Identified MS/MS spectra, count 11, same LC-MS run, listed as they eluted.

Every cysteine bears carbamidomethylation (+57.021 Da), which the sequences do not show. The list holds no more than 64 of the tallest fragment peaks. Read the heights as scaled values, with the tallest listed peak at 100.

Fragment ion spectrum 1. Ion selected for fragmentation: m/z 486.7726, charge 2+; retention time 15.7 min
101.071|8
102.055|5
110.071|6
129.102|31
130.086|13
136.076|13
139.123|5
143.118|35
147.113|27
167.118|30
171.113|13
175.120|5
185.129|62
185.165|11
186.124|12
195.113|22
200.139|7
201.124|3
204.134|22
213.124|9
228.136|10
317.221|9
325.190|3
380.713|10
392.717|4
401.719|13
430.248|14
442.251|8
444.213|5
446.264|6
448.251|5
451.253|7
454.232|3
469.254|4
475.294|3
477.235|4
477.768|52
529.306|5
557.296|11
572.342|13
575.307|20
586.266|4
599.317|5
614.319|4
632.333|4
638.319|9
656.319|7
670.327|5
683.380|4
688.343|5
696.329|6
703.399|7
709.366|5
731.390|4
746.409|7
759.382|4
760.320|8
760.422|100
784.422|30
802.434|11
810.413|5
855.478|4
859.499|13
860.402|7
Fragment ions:
mz,ion
147.11,y1 +K
204.13,y2 +G
317.22,y3 +L
446.26,y4 +E
575.31,y5 +E
703.40,y6 +K
760.42,y7 +G
380.71,y7^2
859.50,y8 +V
430.25,y8^2
213.12,b2 +(ac)-AV
656.32,b6
129.10,y1-H2O
130.09,y1-NH3
186.12,y2-H2O
557.30,y5-H2O
195.11,b2-H2O
638.32,b6-H2O
185.13,a2
477.77,parent-H2O^2
143.12,internal-LG-CO
171.11,internal-LG
444.21,internal-GKEE
102.06,imm. E
Best match: (ac)-AVGKEELGK
Conf.: 0.99
Mods: acetylation on the N-terminus
Elemental formula: C42H73N11O15
Mass error: +1.9 ppm
Share of listed intensity explained: 64%
Bond coverage: 8 of 8
Order not fixed by the main ion series: none

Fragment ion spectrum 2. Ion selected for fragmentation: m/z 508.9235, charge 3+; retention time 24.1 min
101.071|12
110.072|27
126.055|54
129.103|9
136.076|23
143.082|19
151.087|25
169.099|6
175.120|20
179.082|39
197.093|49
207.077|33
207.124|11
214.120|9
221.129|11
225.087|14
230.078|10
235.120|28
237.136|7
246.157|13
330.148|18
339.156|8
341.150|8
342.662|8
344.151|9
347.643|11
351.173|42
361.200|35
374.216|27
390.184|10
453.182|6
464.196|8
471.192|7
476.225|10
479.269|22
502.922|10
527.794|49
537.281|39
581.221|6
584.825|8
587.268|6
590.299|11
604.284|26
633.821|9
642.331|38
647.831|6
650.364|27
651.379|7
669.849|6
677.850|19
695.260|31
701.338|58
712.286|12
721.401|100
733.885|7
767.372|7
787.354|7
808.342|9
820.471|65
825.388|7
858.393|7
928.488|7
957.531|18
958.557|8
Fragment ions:
mz,ion
175.12,y1 +R
246.16,y2 +A
374.22,y3 +Q
537.28,y4 +Y
650.36,y5 +L
721.40,y6 +A
820.47,y7 +V
957.53,y8 +H
479.27,y8^2
527.79,y9^2 +P
642.33,y11^2 +DN
677.85,y12^2 +A
633.82,y11-NH3^2
225.09,b2-NH3
344.15,b6-H2O^2
143.08,a1
214.12,a2
502.92,parent-H2O^3
207.12,internal-PH-CO
230.08,internal-DN
235.12,internal-PH
237.14,internal-HV
101.07,imm. Q
110.07,imm. H
136.08,imm. Y
Best match: (ac)-QADNPHVALYQAR
Conf.: 0.99
Mods: acetylation on the N-terminus
Elemental formula: C66H101N21O21
Mass error: +0.4 ppm
Share of listed intensity explained: 50%
Bond coverage: 11 of 12
Order not fixed by the main ion series: D3-N4
Looks chimeric with: QCTHAGGLPQDWR [z=3] - y2 361.20, y3 476.23, y4 604.28, y5 701.34, b7 712.29

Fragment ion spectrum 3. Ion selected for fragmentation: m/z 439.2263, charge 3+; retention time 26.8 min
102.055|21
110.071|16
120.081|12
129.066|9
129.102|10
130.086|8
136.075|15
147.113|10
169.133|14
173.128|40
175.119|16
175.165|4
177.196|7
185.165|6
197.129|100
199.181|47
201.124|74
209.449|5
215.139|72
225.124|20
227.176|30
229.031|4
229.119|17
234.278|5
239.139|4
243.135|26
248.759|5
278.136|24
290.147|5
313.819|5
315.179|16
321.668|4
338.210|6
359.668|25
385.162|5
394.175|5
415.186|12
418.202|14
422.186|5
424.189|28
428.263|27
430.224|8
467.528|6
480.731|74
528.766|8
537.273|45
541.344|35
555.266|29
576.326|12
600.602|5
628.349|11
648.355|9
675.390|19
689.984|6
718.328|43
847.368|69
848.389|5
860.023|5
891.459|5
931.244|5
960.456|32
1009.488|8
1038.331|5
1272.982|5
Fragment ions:
mz,ion
175.12,y1 +R
290.15,y2 +D
418.20,y3 +Q
555.27,y4 +H
278.14,y4^2
718.33,y5 +Y
359.67,y5^2
847.37,y6 +E
424.19,y6^2
960.46,y7 +L
480.73,y7^2
537.27,y8^2 +I
243.14,b2 +(ac)-SI
415.19,y6-H2O^2
528.77,y8-NH3^2
225.12,b2-H2O
338.21,b3-H2O
102.06,a1
215.14,a2
199.18,internal-II-CO
227.18,internal-II
110.07,imm. H
136.08,imm. Y
Best match: (ac)-SIILEYHQDR
Conf.: 0.99
Mods: acetylation on the N-terminus
Elemental formula: C58H90N16O19
Mass error: +0.2 ppm
Share of listed intensity explained: 55%
Bond coverage: 8 of 9
Order not fixed by the main ion series: S1-I2

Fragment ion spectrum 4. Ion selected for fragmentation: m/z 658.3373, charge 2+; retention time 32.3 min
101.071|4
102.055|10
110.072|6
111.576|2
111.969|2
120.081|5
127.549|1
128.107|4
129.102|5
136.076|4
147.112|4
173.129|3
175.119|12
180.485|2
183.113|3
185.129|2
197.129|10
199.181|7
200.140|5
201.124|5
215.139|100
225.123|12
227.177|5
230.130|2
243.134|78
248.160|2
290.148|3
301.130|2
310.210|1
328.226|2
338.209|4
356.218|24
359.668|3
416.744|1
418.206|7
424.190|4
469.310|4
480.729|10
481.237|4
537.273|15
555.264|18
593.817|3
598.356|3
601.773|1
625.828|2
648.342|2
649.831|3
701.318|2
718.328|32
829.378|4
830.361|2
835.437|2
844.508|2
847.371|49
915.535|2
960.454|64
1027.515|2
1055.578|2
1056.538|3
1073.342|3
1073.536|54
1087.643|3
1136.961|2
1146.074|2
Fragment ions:
mz,ion
175.12,y1 +R
290.15,y2 +D
418.21,y3 +Q
555.26,y4 +H
718.33,y5 +Y
359.67,y5^2
847.37,y6 +E
424.19,y6^2
960.45,y7 +L
480.73,y7^2
1073.54,y8 +I
537.27,y8^2
593.82,y9^2 +I
243.13,b2 +(ac)-SI
356.22,b3 +I
225.12,b2-H2O
338.21,b3-H2O
102.06,a1
215.14,a2
328.23,a3
649.83,parent-NH3^2
199.18,internal-II-CO
227.18,internal-II
301.13,internal-YH
101.07,imm. Q
110.07,imm. H
136.08,imm. Y
Best match: (ac)-SIILEYHQDR
Conf.: 0.99
Mods: acetylation on the N-terminus
Elemental formula: C58H90N16O19
Mass error: +2.5 ppm
Share of listed intensity explained: 84%
Bond coverage: 9 of 9
Order not fixed by the main ion series: none

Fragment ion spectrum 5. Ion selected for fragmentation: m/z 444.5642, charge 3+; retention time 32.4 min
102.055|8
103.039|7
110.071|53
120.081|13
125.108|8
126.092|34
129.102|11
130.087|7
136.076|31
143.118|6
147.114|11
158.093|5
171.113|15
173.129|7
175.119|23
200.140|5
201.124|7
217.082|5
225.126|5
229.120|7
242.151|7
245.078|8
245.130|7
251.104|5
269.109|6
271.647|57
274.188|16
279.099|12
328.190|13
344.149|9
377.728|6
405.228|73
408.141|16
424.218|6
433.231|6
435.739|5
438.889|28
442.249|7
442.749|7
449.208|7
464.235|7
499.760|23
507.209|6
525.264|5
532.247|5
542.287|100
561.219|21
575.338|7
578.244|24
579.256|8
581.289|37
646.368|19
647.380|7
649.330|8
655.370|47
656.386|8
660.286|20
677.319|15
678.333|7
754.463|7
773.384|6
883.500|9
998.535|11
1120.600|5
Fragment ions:
mz,ion
175.12,y1 +R
274.19,y2 +V
405.23,y3 +M
542.29,y4 +H
271.65,y4^2
655.37,y5 +L
328.19,y5^2
377.73,y6^2 +V
442.25,y7^2 +E
499.76,y8^2 +D
581.29,y9^2 +Y
171.11,b1 +(ac)-K
449.21,b3 +YD
578.24,b4 +E
677.32,b5 +V
464.24,b7^2 +LH
158.09,y1-NH3
525.26,y4-NH3
561.22,b4-NH3
660.29,b5-NH3
773.38,b6-NH3
143.12,a1
438.89,parent-NH3^3
201.12,internal-EV-CO
217.08,internal-DE-CO
229.12,internal-EV
245.08,internal-DE
251.10,internal-YD-CO
269.11,internal-HM
279.10,internal-YD
344.15,internal-DEV
408.14,internal-YDE
507.21,internal-YDEV
102.06,imm. E
110.07,imm. H
136.08,imm. Y
442.75,y7^2+i
Best match: (ac)-KYDEVLHMVR
Conf.: 0.99
Mods: acetylation on the N-terminus
Elemental formula: C59H94N16O17S
Mass error: +0.3 ppm
Share of listed intensity explained: 76%
Bond coverage: 9 of 9
Order not fixed by the main ion series: none

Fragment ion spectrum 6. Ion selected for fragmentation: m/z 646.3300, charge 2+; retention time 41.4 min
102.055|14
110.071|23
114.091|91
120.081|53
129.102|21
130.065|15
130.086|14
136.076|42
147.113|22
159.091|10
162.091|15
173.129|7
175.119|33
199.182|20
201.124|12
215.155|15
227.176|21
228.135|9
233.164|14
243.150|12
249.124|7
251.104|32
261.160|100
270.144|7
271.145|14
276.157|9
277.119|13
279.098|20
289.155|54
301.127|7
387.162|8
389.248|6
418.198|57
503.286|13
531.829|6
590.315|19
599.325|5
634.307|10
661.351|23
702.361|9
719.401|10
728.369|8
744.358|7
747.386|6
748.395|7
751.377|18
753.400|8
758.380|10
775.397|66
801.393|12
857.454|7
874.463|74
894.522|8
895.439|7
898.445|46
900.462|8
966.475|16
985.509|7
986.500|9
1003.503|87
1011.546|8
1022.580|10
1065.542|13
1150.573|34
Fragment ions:
mz,ion
147.11,y1 +K
276.16,y2 +E
503.29,y4 +NL
590.32,y5 +S
661.35,y6 +A
775.40,y7 +N
874.46,y8 +V
1003.50,y9 +E
1150.57,y10 +F
289.16,b2 +(ac)-VF
418.20,b3 +E
129.10,y1-H2O
130.09,y1-NH3
985.51,y9-H2O
271.15,b2-H2O
114.09,a1
261.16,a2
228.14,internal-NL
249.12,internal-FE-CO
277.12,internal-FE
387.16,internal-NASN
102.06,imm. E
120.08,imm. F
Best match: (ac)-VFEVNASNLEK
Conf.: 0.99
Mods: acetylation on the N-terminus
Elemental formula: C57H90N14O20
Mass error: -0.1 ppm
Share of listed intensity explained: 59%
Bond coverage: 9 of 10
Order not fixed by the main ion series: N8-L9

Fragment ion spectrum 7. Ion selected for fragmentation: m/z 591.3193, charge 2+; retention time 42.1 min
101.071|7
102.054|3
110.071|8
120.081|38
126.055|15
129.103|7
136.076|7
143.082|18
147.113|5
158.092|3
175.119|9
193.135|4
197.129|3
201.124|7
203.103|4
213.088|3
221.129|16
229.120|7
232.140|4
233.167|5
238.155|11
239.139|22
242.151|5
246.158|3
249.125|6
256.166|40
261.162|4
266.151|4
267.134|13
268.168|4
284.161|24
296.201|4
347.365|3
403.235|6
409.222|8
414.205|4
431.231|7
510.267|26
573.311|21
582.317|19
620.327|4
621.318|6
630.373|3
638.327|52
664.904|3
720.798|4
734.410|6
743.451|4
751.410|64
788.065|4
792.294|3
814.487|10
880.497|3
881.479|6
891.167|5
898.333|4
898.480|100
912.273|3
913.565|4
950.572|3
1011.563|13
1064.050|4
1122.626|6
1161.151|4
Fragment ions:
mz,ion
175.12,y1 +R
246.16,y2 +A
409.22,y3 +Y
510.27,y4 +T
638.33,y5 +Q
751.41,y6 +L
898.48,y7 +F
1011.56,y8 +L
284.16,b2 +(ac)-QL
431.23,b3 +F
158.09,y1-NH3
266.15,b2-H2O
267.13,b2-NH3
414.21,b3-NH3
143.08,a1
256.17,a2
403.24,a3
582.32,parent-H2O^2
233.17,internal-LF-CO
242.15,internal-LQ
261.16,internal-LF
101.07,imm. Q
120.08,imm. F
136.08,imm. Y
Best match: (ac)-QLFLQTYAR
Conf.: 0.99
Mods: acetylation on the N-terminus
Elemental formula: C55H84N14O15
Mass error: -0.0 ppm
Share of listed intensity explained: 66%
Bond coverage: 8 of 8
Order not fixed by the main ion series: none

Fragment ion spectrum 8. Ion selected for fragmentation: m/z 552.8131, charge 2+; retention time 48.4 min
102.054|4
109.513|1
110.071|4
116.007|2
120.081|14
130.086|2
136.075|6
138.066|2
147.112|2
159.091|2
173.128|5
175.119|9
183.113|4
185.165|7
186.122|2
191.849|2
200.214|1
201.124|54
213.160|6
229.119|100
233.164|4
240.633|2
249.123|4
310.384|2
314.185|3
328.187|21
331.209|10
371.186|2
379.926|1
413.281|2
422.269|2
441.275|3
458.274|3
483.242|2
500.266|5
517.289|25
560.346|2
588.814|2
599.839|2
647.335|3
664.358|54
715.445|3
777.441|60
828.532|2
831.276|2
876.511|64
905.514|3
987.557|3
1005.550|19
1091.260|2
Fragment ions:
mz,ion
175.12,y1 +R
331.21,y3 +GV
517.29,y4 +W
664.36,y5 +F
777.44,y6 +L
876.51,y7 +V
1005.55,y8 +E
229.12,b2 +VE
328.19,b3 +V
441.28,b4 +L
314.19,y3-NH3
500.27,y4-NH3
647.34,y5-NH3
201.12,a2
185.17,internal-VL-CO
213.16,internal-VL
102.05,imm. E
120.08,imm. F
159.09,imm. W
Best match: VEVLFWGVR
Conf.: 0.99
Mods: none
Elemental formula: C54H81N13O12
Mass error: -1.0 ppm
Share of listed intensity explained: 86%
Bond coverage: 7 of 8
Order not fixed by the main ion series: G7-V8

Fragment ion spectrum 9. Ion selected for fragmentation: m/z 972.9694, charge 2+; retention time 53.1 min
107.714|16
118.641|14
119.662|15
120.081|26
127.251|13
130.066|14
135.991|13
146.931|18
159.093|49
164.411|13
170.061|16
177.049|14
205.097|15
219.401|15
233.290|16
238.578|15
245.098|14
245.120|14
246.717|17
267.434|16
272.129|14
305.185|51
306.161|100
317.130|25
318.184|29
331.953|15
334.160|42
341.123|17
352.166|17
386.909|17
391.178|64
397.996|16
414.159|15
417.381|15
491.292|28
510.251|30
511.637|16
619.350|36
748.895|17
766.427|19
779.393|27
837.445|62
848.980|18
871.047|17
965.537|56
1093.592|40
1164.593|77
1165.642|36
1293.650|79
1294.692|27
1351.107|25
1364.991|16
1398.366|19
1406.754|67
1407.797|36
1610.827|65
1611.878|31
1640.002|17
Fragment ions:
mz,ion
305.19,y3 +GTK
491.29,y5 +SV
619.35,y6 +Q
766.43,y7 +F
837.45,y8 +A
1093.59,y10 +QQ
1164.59,y11 +A
1293.65,y12 +E
1406.75,y13 +L
1610.83,y15 +GF
334.16,b2 +WF
391.18,b3 +G
306.16,a2
205.10,internal-FG
318.18,internal-GFL
352.17,internal-FGF
120.08,imm. F
159.09,imm. W
Best match: WFGFLEAQQAFQSVGTK isolated at M+1
Conf.: 0.90
Mods: none
Elemental formula: C92H130N22O25
Share of listed intensity explained: 53%
Bond coverage: 11 of 16
Order not fixed by the main ion series: W1-F2, S13-V14, G15-K17

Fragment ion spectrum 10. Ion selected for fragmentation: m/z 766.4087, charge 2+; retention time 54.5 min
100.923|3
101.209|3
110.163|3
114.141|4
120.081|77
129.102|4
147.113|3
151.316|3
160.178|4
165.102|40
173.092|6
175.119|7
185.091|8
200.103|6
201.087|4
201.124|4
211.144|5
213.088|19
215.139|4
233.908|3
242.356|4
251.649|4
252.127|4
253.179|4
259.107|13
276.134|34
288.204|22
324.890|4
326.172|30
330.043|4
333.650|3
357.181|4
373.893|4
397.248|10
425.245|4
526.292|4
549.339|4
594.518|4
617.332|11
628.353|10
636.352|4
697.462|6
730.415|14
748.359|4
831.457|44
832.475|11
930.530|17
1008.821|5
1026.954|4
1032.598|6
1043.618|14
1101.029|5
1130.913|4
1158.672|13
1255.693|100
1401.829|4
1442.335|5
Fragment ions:
mz,ion
175.12,y1 +R
288.20,y2 +L
617.33,y5 +VDD
730.42,y6 +I
831.46,y7 +T
930.53,y8 +V
1043.62,y9 +L
1255.69,y11 +PD
628.35,y11^2
276.13,b2 +FQ
259.11,b2-NH3
185.09,internal-PD-CO
201.12,internal-VT
213.09,internal-PD
215.14,internal-TI
326.17,internal-PDL
425.25,internal-PDLV
526.29,internal-PDLVT
120.08,imm. F
Best match: FQPDLVTIVDDLR isolated at M+1
Conf.: 0.90
Mods: none
Elemental formula: C69H111N17O22
Share of listed intensity explained: 67%
Bond coverage: 8 of 12
Order not fixed by the main ion series: F1-Q2, P3-D4, V9-D11

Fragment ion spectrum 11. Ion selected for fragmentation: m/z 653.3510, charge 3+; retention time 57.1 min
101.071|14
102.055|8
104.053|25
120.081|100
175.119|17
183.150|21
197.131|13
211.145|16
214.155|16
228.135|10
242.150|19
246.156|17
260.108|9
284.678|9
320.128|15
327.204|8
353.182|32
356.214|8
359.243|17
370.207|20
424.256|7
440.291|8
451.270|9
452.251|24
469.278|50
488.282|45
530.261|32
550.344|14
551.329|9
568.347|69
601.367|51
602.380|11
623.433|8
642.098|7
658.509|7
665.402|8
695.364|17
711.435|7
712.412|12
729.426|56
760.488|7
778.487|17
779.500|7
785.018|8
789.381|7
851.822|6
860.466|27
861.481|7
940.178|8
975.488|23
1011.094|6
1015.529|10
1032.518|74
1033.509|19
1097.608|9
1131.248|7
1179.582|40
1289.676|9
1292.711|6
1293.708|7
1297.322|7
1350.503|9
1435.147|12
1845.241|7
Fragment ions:
mz,ion
175.12,y1 +R
246.16,y2 +A
359.24,y3 +L
488.28,y4 +E
601.37,y5 +I
729.43,y6 +Q
860.47,y7 +M
975.49,y8 +D
1032.52,y9 +G
1179.58,y10 +F
695.36,y12^2 +PL
242.15,b2 +QL
370.21,b3 +Q
469.28,b4 +V
568.35,b5 +V
665.40,b6 +P
778.49,b7 +L
1097.61,b10 +FGD
356.21,y6-H2O^2
353.18,b3-NH3
451.27,b4-H2O
452.25,b4-NH3
101.07,a1
214.16,a2
183.15,internal-PL-CO
197.13,internal-VP
211.15,internal-PL
228.14,internal-QV
260.11,internal-MQ
327.20,internal-QVV
424.26,internal-QVVP
530.26,internal-PLFGD
102.06,imm. E
104.05,imm. M
120.08,imm. F
Best match: QLQVVPLFGDMQIELAR isolated at M+1
Conf.: 0.90
Mods: none
Elemental formula: C88H145N23O25S
Share of listed intensity explained: 78%
Bond coverage: 15 of 16
Order not fixed by the main ion series: Q1-L2

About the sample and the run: The sample is from Homo sapiens. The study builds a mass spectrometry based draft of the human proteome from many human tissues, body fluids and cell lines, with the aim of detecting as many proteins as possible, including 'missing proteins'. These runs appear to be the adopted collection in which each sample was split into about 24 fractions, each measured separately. Protease for the digest: trypsin. Spectra were acquired by HCD fragmentation.